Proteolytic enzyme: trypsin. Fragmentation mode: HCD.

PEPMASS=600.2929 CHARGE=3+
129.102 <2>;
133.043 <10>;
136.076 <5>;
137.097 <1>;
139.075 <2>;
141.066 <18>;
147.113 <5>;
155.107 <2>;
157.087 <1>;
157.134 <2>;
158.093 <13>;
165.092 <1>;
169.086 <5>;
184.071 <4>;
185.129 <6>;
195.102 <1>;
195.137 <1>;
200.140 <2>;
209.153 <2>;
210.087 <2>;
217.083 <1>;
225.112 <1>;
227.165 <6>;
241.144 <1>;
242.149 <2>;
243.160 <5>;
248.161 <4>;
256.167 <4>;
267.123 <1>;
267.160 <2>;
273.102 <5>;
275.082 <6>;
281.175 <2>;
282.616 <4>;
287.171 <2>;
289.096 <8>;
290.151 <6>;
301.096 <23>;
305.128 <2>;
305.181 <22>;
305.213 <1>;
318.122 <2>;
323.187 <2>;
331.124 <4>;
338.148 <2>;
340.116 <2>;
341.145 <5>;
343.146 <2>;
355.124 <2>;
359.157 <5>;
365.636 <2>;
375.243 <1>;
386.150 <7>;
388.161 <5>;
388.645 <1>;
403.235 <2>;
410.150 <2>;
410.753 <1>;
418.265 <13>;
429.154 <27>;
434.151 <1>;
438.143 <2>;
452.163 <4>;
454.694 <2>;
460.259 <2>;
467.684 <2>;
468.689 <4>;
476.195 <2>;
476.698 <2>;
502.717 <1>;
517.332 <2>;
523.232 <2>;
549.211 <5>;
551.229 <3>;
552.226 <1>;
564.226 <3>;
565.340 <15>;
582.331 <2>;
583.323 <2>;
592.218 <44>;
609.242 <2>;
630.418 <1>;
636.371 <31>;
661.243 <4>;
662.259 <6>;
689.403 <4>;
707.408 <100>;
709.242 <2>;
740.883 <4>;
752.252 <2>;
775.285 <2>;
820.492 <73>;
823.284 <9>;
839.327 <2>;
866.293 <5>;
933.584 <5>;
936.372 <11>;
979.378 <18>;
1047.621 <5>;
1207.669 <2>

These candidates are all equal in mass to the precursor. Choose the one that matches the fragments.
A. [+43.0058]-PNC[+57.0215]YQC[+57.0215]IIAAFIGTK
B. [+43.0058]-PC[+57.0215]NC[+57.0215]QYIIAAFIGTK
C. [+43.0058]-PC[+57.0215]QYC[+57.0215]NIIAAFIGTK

The peptide is [+43.0058]-PC[+57.0215]QYC[+57.0215]NIIAAFIGTK (C).

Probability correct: 99%
Ion assignments: y1-H2O (129.102), Imm-C(cam) (133.043), Imm-Y (136.076), b1 (141.066), y1 (147.113), int. IA-CO (157.134), int. IA (185.129), y2 (248.161), int. IAA (256.167), a2 (273.102), int. C[+57.0215]N (275.082), y3-H2O (287.171), int. C[+57.0215]Q (289.096), int. AAF (290.151), b2 (301.096), y3 (305.181), int. IAAF (403.235), y8²⁺ (410.753), y4 (418.265), b3 (429.154), int. YC[+57.0215]N (438.143), int. C[+57.0215]QY (452.163), int. YC[+57.0215]NI (551.229), a4 (564.226), y5 (565.340), b4 (592.218), y6 (636.371), y7-H2O (689.403), y7 (707.408), y13-H2O²⁺ (740.883), b5 (752.252), y8 (820.492), b6 (866.293), y9 (933.584), b7 (979.378), y10 (1047.621)